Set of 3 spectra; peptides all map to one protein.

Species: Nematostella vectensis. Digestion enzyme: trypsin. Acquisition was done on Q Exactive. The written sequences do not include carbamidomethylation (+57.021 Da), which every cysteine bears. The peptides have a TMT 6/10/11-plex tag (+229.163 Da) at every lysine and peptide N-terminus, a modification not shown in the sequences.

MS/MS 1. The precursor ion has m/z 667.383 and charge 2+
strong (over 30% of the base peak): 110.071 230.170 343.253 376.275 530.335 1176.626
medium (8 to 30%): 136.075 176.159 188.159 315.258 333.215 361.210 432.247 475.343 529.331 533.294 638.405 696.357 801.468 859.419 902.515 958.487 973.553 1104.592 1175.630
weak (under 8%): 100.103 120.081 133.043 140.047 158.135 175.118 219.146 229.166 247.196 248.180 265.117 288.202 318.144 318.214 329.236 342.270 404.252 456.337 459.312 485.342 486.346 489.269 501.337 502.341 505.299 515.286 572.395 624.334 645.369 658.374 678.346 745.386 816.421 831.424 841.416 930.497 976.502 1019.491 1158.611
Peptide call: MATYYVK
How sure: secure, 99%
Labelled peaks: 136.075 immonium Y | 230.170 tag ion | 333.215 a1+ | 361.210 b1+ | 376.275 y1+ | 404.252 a2+ | 432.247 b2+ | 475.343 y2+ | 505.299 a3+ | 515.286 b3-H2O+ | 533.294 b3+ | 638.405 y3+ | 658.374 precursor-H2O++ | 678.346 b4-H2O+ | 696.357 b4+ | 801.468 y4+ | 831.424 a5+ | 841.416 b5-H2O+ | 859.419 b5+ | 902.515 y5+ | 930.497 a6+ | 958.487 b6+ | 973.553 y6+

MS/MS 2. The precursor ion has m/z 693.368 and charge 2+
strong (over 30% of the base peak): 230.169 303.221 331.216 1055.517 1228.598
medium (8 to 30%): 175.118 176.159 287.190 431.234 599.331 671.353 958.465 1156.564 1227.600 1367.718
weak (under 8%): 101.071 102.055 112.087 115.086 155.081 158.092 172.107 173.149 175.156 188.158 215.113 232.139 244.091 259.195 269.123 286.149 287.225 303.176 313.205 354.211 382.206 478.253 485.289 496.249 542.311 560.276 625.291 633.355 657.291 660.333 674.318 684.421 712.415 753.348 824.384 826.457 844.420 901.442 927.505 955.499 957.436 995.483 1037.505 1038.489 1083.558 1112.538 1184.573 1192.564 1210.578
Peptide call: TPGGGLNEQAGR
How sure: secure, 99%
Labelled peaks: 101.071 immonium Q | 102.055 immonium E | 112.087 immonium R-NH3 | 155.081 internal PG | 158.092 y1-NH3+ | 175.118 y1+ | 215.113 y2-NH3+ | 230.169 tag ion | 232.139 y2+ | 244.091 internal NE | 269.123 internal PGGG | 286.149 y3-NH3+ | 303.176 y3+ | 303.221 a1+ | 331.216 b1+ | 382.206 internal PGGGL | 431.234 y4+ | 485.289 b3+ | 496.249 internal PGGGLN | 542.311 b4+ | 560.276 y5+ | 599.331 b5+ | 657.291 y6-NH3+ | 674.318 y6+ | 684.421 a6+ | 712.415 b6+ | 826.457 b7+ | 844.420 y8+ | 901.442 y9+ | 927.505 a8+ | 955.499 b8+ | 958.465 y10+ | 1037.505 y11-H2O+ | 1038.489 y11-NH3+ | 1055.517 y11+ | 1083.558 b9+

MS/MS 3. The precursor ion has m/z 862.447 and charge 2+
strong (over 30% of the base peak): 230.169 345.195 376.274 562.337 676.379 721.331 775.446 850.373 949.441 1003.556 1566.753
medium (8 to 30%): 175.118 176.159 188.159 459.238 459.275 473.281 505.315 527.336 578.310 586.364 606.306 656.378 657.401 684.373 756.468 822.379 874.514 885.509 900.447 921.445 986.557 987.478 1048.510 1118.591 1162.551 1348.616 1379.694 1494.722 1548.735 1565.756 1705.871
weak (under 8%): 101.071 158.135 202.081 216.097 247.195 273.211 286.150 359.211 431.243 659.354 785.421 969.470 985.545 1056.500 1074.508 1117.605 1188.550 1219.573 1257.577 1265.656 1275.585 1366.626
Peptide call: DNFDEVVNGEK
How sure: secure, 99%
Labelled peaks: 230.169 tag ion | 345.195 b1+ | 376.274 y1+ | 431.243 a2+ | 459.238 b2+ | 505.315 y2+ | 562.337 y3+ | 578.310 a3+ | 606.306 b3+ | 659.354 y4-NH3+ | 676.379 y4+ | 721.331 b4+ | 775.446 y5+ | 822.379 a5+ | 850.373 b5+ | 874.514 y6+ | 921.445 a6+ | 949.441 b6+ | 985.545 y7-H2O+ | 1003.556 y7+ | 1048.510 b7+ | 1118.591 y8+ | 1162.551 b8+ | 1219.573 b9+ | 1265.656 y9+ | 1348.616 b10+ | 1379.694 y10+

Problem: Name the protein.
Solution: protein disulfide-isomerase (NEMVEDRAFT_v1g239368, A7RMG9).

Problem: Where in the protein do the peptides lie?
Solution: DNFDEVVNGEK (30-40), TPGGGLNEQAGR (253-264), MATYYVK (301-307).

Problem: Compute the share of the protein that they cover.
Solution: 30 of 363 residues, which is 8%.